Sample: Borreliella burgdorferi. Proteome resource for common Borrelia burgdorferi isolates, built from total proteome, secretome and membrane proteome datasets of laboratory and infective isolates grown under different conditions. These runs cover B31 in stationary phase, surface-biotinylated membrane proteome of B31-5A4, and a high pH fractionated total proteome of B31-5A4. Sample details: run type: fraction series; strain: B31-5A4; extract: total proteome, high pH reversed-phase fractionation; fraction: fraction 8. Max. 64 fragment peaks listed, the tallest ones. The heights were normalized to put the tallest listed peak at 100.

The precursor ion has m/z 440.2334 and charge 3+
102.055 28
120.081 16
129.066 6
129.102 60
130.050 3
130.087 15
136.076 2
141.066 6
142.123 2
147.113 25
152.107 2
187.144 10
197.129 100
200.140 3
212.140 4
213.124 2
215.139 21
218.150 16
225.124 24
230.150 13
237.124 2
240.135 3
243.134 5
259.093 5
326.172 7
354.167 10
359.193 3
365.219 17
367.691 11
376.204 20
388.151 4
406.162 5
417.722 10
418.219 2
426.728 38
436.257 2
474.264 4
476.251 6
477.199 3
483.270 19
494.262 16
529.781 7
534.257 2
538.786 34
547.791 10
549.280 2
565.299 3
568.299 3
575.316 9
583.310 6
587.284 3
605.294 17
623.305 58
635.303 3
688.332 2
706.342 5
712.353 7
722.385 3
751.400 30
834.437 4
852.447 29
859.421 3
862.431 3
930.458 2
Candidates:
1) (-18.01)-ELELTKEEFAK [secure]
Modified residues: cyclisation to pyroglutamate on the N-terminus; Monoisotopic mass: 1317.6816 Da; Precursor error: -2.5 ppm; Explained intensity: 89%; Cleavages seen: 9 of 10; Residues the ladder does not order: E1-L2
Fragment assignments: 102.055 is immonium E, 120.081 is immonium F, 129.102 is y1-18, 130.087 is y1-17, 147.113 is y1, 187.144 is int LT-28, 197.129 is a2, 200.140 is y2-18, 212.140 is int TK-18, 215.139 is int LT, 218.150 is y2, 225.124 is b2, 230.150 is int TK, 243.134 is int LE, 259.093 is int EE, 326.172 is a3, 354.167 is b3, 359.193 is int TKE, 365.219 is y3, 367.691 is y6-17^2, 376.204 is y6^2, 388.151 is int EEF-18, 406.162 is int EEF, 417.722 is y7-18^2, 418.219 is y7-17^2, 426.728 is y7^2, 474.264 is y8-18^2, 476.251 is y4-18, 477.199 is int EEFA, 483.270 is y8^2, 494.262 is y4, 534.257 is int KEEF, 538.786 is y9-18^2, 547.791 is y9^2, 568.299 is b5, 605.294 is y5-18, 623.305 is y5, 751.400 is y6, 834.437 is y7-18, 852.447 is y7